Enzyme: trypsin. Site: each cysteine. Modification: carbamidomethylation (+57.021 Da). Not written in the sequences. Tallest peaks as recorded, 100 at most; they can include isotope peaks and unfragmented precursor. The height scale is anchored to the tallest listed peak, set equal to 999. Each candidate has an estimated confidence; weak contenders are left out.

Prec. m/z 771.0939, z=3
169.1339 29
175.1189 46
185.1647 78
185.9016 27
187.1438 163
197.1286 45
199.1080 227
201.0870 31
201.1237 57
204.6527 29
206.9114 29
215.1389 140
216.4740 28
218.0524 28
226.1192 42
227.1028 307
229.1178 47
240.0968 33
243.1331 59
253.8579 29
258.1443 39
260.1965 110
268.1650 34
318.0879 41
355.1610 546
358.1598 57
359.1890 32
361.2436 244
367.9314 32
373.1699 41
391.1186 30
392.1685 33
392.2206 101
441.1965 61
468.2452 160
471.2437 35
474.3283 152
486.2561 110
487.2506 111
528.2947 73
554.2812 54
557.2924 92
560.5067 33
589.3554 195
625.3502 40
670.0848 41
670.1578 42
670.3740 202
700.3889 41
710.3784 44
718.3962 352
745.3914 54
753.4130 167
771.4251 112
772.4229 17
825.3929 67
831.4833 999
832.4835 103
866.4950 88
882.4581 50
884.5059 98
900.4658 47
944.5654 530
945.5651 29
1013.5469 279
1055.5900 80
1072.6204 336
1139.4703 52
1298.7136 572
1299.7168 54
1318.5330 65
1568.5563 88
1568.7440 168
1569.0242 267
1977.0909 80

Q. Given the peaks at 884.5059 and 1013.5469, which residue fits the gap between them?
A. The gap is 129.0410, which matches glutamate (E), residue mass 129.0426.

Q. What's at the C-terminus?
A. That is lysine (K).

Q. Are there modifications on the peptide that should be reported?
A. No, nothing to report.

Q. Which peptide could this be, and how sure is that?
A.
  IDKEALTIEPEQILEDITLK, probability 0.99

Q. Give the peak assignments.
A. internal LT-CO at 187.1438 | internal LT-H2O at 197.1286 | internal EP-CO at 199.1080 | internal EA at 201.0870 | a2 at 201.1237 | internal LT at 215.1389 | internal EP at 227.1028 | b2 at 229.1178 | internal IE at 243.1331 | internal KE at 258.1443 | y2 at 260.1965 | internal PEQ at 355.1610 | internal LED at 358.1598 | y3 at 361.2436 | internal DKE at 373.1699 | b4-H2O at 468.2452 | internal ILED at 471.2437 | y4 at 474.3283 | b4 at 486.2561 | b5 at 557.2924 | y5 at 589.3554 | b6 at 670.3740 | y6-H2O at 700.3889 | y6 at 718.3962 | b7-H2O at 753.4130 | y7 at 831.4833 | y7 isotope at 832.4835 | b8-H2O at 866.4950 | b8 at 884.5059 | y8 at 944.5654 | y8 isotope at 945.5651 | b9 at 1013.5469 | y9-NH3 at 1055.5900 | y9 at 1072.6204 | y11 at 1298.7136 | y11 isotope at 1299.7168

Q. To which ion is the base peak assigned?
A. The ion observed at m/z 831.4833 is y7. It represents the last 7 residues (LEDITLK), charge 1+.

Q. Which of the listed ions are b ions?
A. b2, b4, b5, b6, b8 and b9.

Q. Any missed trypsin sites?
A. Yes, 1; the enzyme did not cut after K3.

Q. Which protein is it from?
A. ADF-H domain-containing protein (A0A5K4FAN3), residues 35 to 54.